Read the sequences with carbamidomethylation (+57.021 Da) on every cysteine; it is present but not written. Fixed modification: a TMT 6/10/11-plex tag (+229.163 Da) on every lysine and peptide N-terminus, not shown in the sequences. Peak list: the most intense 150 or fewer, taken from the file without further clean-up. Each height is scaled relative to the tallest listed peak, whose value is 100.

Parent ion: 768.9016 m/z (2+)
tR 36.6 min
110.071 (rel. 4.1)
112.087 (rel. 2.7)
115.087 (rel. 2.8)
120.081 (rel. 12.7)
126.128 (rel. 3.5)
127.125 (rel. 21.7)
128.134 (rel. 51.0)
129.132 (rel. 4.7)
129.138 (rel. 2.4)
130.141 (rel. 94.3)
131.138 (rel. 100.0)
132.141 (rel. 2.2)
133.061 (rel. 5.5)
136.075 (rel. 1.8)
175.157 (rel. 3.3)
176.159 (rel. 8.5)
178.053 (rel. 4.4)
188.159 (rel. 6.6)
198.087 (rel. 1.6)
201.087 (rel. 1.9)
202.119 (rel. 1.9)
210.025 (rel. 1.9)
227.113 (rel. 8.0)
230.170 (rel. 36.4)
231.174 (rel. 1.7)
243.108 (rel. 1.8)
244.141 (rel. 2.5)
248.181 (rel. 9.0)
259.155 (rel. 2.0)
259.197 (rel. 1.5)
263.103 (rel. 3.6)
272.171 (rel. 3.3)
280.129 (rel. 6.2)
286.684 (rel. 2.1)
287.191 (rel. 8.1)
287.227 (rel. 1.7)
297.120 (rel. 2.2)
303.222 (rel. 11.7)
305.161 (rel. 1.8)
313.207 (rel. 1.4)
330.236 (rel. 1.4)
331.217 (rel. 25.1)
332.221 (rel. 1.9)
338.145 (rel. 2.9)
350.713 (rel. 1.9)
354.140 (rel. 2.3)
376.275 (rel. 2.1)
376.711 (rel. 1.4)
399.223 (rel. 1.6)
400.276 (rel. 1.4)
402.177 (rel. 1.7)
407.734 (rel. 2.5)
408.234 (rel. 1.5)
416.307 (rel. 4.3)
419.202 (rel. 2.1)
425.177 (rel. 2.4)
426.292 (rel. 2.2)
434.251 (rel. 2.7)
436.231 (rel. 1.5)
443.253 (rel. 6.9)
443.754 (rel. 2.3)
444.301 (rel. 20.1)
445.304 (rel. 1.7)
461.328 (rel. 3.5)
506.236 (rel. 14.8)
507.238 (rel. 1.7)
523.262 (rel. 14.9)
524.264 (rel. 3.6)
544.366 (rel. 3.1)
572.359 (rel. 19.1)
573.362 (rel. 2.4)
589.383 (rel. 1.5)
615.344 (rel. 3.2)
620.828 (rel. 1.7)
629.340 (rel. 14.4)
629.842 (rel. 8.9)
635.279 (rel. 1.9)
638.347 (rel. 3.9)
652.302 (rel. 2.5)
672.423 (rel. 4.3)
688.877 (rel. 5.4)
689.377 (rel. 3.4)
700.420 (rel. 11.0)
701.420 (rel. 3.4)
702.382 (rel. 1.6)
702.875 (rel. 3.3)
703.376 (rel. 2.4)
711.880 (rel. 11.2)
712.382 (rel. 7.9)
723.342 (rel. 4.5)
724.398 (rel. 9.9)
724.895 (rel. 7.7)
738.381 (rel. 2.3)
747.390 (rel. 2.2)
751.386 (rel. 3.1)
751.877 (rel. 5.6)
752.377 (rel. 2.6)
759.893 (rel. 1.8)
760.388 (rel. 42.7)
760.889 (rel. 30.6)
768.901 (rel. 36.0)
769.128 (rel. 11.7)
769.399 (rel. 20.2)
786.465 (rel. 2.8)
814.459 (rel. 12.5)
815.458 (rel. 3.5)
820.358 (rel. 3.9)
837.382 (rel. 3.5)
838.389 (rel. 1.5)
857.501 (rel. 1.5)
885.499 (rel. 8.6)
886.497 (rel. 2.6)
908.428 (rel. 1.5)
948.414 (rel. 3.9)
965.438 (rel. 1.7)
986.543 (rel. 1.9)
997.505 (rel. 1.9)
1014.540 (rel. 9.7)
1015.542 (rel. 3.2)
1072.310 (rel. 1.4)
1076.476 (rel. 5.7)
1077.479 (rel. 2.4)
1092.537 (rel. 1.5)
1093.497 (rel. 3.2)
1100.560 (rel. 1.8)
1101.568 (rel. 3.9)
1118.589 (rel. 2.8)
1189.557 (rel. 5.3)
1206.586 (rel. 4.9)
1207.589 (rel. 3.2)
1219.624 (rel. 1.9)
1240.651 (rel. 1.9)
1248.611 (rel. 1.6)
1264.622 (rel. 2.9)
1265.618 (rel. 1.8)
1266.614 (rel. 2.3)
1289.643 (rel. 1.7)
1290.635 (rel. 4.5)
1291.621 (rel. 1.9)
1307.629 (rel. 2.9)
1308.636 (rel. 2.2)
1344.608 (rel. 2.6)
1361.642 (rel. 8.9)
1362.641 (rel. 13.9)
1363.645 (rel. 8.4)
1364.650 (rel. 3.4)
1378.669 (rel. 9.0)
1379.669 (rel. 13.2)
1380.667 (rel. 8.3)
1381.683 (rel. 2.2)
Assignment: TLQQNAESRFN
Confidence: 99%
Elemental formula: C62[13C]4H106N19[15N]O22; Mass error: -0.6 ppm; Share of listed intensity explained: 72%; Species: Homo sapiens; Observed mass: 1535.789 Da
Fragment assignments: 133.061 is y1; 280.129 is y2; 436.231 is y3; 523.262 is y4; 652.302 is y5; 723.342 is y6; 837.382 is y7; 965.438 is y8; 1093.497 is y9; 1206.586 is y10; 331.217 is b1; 444.301 is b2; 572.359 is b3; 700.420 is b4; 814.459 is b5; 885.499 is b6; 1014.540 is b7; 1101.568 is b8; 629.340 is b9^2; 702.875 is b10^2; 263.103 is y2-NH3; 506.236 is y4-NH3; 635.279 is y5-NH3; 820.358 is y7-NH3; 948.414 is y8-NH3; 1076.476 is y9-NH3; 1189.557 is y10-NH3; 426.292 is b2-H2O; 997.505 is b7-NH3; 1240.651 is b9-NH3; 620.828 is b9-NH3^2; 303.222 is a1; 416.307 is a2; 544.366 is a3; 672.423 is a4; 786.465 is a5; 857.501 is a6; 986.543 is a7; 759.893 is precursor-H2O^2; 760.388 is precursor-NH3^2; 768.901 is precursor^2; 201.087 is internal AE; 243.108 is internal QN; 244.141 is internal SR; 112.087 is imm R-NH3; 120.081 is imm F; 230.170 is intact tag; 126.128 is tag reporter; 127.125 is tag reporter; 128.134 is tag reporter; 129.132 is tag reporter; 129.138 is tag reporter; 130.141 is tag reporter; 131.138 is tag reporter; 132.141 is tag reporter isotope; 231.174 is intact tag isotope; 332.221 is b1 isotope; 445.304 is b2 isotope; 507.238 is y4-NH3 isotope; 524.264 is y4 isotope; 573.362 is b3 isotope; 629.842 is b9^2 isotope; 701.420 is b4 isotope; 703.376 is b10^2 isotope; 760.889 is precursor-NH3^2 isotope; 769.399 is precursor^2 isotope; 815.458 is b5 isotope; 838.389 is y7 isotope; 886.497 is b6 isotope; 1015.542 is b7 isotope; 1077.479 is y9-NH3 isotope; 1207.589 is y10 isotope

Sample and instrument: Proteins were subjected to digestion with trypsin.